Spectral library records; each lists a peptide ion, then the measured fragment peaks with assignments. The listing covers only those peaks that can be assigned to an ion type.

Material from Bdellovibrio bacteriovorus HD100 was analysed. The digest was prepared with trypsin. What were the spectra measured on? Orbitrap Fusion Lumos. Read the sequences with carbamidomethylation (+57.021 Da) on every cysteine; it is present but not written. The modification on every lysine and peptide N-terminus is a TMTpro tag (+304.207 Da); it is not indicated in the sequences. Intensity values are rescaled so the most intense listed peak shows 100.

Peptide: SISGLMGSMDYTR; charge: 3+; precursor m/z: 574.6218
175.119 12 "y1"
247.074 3 "internal MD"
259.140 6 "y2-NH3"
276.166 4 "y2"
305.215 6 "cleaved tag"
391.127 6 "internal GSMD"
392.246 21 "b1"
422.203 4 "y3-NH3"
439.228 27 "y3"
477.334 3 "a2"
505.331 13 "b2"
554.256 20 "y4"
592.362 15 "b3"
631.373 11 "b4-H2O"
649.383 100 "b4"
685.293 12 "y5"
734.473 23 "a5"
762.467 44 "b5"
772.326 17 "y6"
811.335 10 "y7-H2O"
829.349 66 "y7"
942.380 3 "y8-H2O"
960.390 21 "y8"
ID confidence: 99%

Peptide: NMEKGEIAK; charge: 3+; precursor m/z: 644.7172
305.214 53 "cleaved tag"
419.256 41 "b1"
451.319 100 "y1"
522.305 11 "a2"
522.355 77 "y2"
550.297 13 "b2"
556.324 27 "b4++"
627.407 30 "y6++"
635.440 43 "y3"
649.354 75 "b6++"
679.340 44 "b3"
705.896 45 "b7++"
741.417 32 "b8++"
757.448 19 "y8++"
764.483 10 "y4"
821.506 54 "y5"
1297.703 13 "b6"
1410.790 12 "b7"
ID confidence: 99%

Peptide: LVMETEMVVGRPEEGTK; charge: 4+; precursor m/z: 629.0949
213.087 5 "internal ET-H2O"
231.097 5 "internal ET"
261.090 4 "internal ME"
305.213 10 "cleaved tag"
390.303 13 "a1"
418.299 100 "b1"
451.319 17 "y1"
517.366 48 "b2"
589.328 29 "y8++"
638.862 53 "y9++"
648.407 31 "b3"
688.395 40 "y10++"
738.435 4 "y4"
753.915 30 "y11++"
777.449 27 "b4"
818.436 6 "y12++"
818.939 8 "y12++ 13C"
860.488 13 "b5-H2O"
878.497 6 "b5"
964.527 5 "y6"
989.534 4 "b6-H2O"
1007.538 16 "b6"
ID confidence: 99%

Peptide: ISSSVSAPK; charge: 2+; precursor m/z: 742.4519
305.213 15 "cleaved tag"
390.303 14 "a1"
418.299 33 "b1"
451.319 9 "y1"
505.331 8 "b2"
548.372 100 "y2"
574.351 2 "b3-H2O"
592.362 8 "b3"
619.409 18 "y3"
651.396 3 "a4"
661.384 6 "b4-H2O"
679.393 19 "b4"
688.424 3 "y4-H2O"
706.442 25 "y4"
733.446 6 "parent-H2O++"
750.468 6 "a5"
760.453 5 "b5-H2O"
778.461 20 "b5"
805.510 4 "y5"
837.501 3 "a6"
847.484 8 "b6-H2O"
865.494 27 "b6"
892.549 6 "y6"
908.538 6 "a7"
918.521 22 "b7-H2O"
936.530 31 "b7"
979.573 5 "y7"
1066.604 20 "y8"
ID confidence: 99%

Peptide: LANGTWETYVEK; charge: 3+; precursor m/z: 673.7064
136.075 29 "imm. Y"
159.091 50 "imm. W"
235.144 8 "internal YV-CO"
237.123 10 "internal TY-CO"
263.139 2 "internal YV"
265.118 7 "internal TY"
288.134 3 "internal TW"
305.214 7 "cleaved tag"
316.129 8 "internal WE"
390.304 6 "a1"
399.166 14 "internal TWE-H2O"
417.176 4 "internal TWE"
418.298 18 "b1"
451.320 51 "y1"
489.336 16 "b2"
562.351 12 "y2-H2O"
580.362 97 "y2"
603.378 15 "b3"
660.399 25 "b4"
679.430 63 "y3"
733.453 11 "a5"
743.437 31 "b5-H2O"
761.447 100 "b5"
842.493 16 "y4"
919.530 4 "a6"
929.513 3 "b6-H2O"
930.502 5 "b6-NH3"
943.540 10 "y5"
947.521 18 "b6"
1048.570 2 "a7"
1054.571 1 "y6-H2O"
1072.579 3 "y6"
1076.569 9 "b7"
1159.605 16 "b8-H2O"
1177.620 7 "b8"
ID confidence: 99%

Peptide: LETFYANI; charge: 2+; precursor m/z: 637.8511
120.080 31 "imm. F"
136.075 68 "imm. Y"
229.118 7 "y2-NH3"
246.145 14 "y2"
305.214 10 "cleaved tag"
418.297 20 "b1"
547.340 23 "b2"
630.375 28 "b3-H2O"
648.386 75 "b3"
767.460 35 "a4"
777.445 20 "b4-H2O"
795.454 100 "b4"
930.525 7 "a5"
958.518 28 "b5"
1029.555 10 "b6"
ID confidence: 98%